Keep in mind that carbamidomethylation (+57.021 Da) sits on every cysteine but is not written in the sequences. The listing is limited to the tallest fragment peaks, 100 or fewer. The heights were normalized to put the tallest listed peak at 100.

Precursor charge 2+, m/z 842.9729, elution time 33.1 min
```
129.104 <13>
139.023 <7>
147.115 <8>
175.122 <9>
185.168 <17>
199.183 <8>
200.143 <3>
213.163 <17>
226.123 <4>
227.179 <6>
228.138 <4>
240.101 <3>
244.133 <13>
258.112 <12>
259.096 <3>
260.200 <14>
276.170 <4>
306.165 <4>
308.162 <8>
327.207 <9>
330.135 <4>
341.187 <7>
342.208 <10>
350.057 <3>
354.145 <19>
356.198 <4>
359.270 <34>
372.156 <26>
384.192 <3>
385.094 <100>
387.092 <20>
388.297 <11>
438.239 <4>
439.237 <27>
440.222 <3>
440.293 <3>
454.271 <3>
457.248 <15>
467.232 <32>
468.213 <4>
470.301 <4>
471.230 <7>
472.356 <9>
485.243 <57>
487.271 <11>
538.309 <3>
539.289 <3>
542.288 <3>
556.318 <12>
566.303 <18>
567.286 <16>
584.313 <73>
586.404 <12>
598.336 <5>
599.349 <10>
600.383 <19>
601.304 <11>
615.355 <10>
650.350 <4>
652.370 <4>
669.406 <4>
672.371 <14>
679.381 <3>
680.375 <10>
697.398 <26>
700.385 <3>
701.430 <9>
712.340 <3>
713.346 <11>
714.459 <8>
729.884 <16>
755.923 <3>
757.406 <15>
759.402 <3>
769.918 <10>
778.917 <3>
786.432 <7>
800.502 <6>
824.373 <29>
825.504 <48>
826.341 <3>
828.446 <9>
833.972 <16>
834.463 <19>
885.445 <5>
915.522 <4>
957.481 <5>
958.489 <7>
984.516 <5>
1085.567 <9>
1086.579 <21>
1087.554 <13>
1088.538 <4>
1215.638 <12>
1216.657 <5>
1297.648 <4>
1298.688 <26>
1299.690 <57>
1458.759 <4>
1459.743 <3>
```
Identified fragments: y1 +K 147.12; y2 +L 260.20; y3 +K 388.30; y5 +PD 600.38; y6 +T 701.43; y7 +V 800.50; y8 +D 915.52; y11 +EGN 1215.64; y12 2+ +K 672.37; y13 +D 1458.76; y13 2+ 729.88; y14 2+ +L 786.43; b2 +IL 227.18; b3 +D 342.21; b4 +K 470.30; b5 +E 599.35; b8 +GND 885.45; b9 +V 984.52; b10 +T 1085.57; b12 +PD 1297.65; b14 2+ +KL 769.92; y1-H2O 129.10; a2 199.18; precursor-H2O 2+ 833.97; precursor-NH3 2+ 834.46
Best candidate: ILDKEGNDVTPDKLK [0.99]
Modifications: none
Formula: C73H125N19O26
Theoretical neutral mass: 1683.9043 Da
Precursor error: +16.0 ppm
Share of listed intensity explained: 19%
Backbone bonds with an ion: 12 of 14
Protein: UPF0291 protein BTBSAS_100005 (BTBSAS_100005, A0A1D2LT98)
Location: 52-66
Order not shown by the fragments: G6-N7, P11-D12

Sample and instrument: Sample details: material: bacterial cells; medium: meat simulation medium; time: exponential growth phase. The digest was prepared with trypsin. Instrument: Q Exactive HF-X, HCD.